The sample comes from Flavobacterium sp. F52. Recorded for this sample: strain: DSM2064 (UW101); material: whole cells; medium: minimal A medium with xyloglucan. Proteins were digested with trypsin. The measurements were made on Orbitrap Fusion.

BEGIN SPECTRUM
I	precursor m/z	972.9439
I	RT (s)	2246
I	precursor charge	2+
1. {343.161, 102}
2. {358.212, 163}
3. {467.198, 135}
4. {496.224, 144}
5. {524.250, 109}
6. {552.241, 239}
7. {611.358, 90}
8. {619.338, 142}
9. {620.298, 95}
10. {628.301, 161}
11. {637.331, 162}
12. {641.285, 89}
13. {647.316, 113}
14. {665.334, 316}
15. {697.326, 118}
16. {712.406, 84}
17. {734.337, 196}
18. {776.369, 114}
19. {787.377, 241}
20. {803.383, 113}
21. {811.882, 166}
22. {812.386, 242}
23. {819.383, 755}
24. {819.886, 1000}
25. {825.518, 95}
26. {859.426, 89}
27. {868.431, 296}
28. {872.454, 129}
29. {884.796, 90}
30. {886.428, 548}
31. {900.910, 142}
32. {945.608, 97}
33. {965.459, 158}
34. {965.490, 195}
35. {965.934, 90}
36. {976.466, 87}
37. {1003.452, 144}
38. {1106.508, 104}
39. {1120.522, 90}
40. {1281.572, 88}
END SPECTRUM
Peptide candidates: {"GSYPFIC(+57.02)SFPGHVAMM(+15.99)K": 0.45, "GSYPFIC(+57.02)SFPGHVAM(+15.99)MK": 0.45}
Same sequence; the site is what is uncertain.
Neutral mass: 1943.873 Da
Peak annotations for the leading candidate:
496.224: y4+
886.428: y8+
1120.522: y10+
697.326: y12++
819.383: y14++
900.910: y15++
552.241: b5+
665.334: b6+
647.316: b6-H2O+
524.250: a5+
637.331: a6+
358.212: internal PFI
819.886: y14++ isotope